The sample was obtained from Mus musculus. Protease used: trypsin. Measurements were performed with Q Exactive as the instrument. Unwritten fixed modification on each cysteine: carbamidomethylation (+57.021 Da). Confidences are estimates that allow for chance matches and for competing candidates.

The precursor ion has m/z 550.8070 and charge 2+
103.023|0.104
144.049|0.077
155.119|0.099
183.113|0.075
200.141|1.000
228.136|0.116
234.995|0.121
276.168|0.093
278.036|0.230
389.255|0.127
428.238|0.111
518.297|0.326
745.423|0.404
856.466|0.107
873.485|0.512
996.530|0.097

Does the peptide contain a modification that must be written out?
No, there is none to report.

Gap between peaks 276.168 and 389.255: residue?
Measured gap 113.087 versus residue mass 113.084: a match to leucine or isoleucine (L/I).

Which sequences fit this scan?
NIQNIEITR
Probability correct: 0.99

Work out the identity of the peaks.
276.17 (y2); 389.26 (y3); 518.30 (y4); 745.42 (y6); 873.49 (y7); 228.14 (b2); 856.47 (y7-NH3); 428.24 (y7-H2O^2); 200.14 (a2)